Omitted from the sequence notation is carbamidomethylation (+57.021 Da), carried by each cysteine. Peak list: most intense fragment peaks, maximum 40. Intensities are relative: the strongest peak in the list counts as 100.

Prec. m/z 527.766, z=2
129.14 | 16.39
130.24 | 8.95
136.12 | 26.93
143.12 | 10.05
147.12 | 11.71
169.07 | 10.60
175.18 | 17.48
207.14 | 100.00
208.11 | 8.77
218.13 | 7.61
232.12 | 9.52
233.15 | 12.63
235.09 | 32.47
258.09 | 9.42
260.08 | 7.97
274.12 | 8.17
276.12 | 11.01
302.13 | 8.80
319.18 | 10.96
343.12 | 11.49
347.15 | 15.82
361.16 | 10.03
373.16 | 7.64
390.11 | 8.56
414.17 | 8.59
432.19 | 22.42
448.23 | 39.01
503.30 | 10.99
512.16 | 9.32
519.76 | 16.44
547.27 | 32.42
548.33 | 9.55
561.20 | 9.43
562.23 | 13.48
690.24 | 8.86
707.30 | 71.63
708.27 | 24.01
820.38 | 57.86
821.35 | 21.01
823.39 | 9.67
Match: SFICVTAEK, probability 0.99
Elemental formula: C46H75N11O15S
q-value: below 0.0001
Protein match: Glutamyl-tRNA(Gln) amidotransferase subunit A (gatA, Q113L8)
Location: 38-46
Species: Trichodesmium erythraeum
Measured neutral mass: 1053.517 Da
Residues the ladder does not order: S1-F2
Assignments: 129.14 = y1-H2O, 147.12 = y1, 207.14 = a2, 218.13 = b2-NH3, 235.09 = b2, 258.09 = y2-H2O, 274.12 = y5^2, 276.12 = y2, 347.15 = y3, 448.23 = y4, 547.27 = y5, 548.33 = y5 M+1, 690.24 = y6-NH3 or b6-H2O, 707.30 = y6, 820.38 = y7, 821.35 = y7 M+1

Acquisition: Sample organism: Trichodesmium erythraeum IMS101. Conditions of this sample: strain: IMS101. The proteins were cleaved with trypsin. The peptides were measured on Orbitrap Fusion. Fragment masses are of low resolution, good to about 0.5 m/z.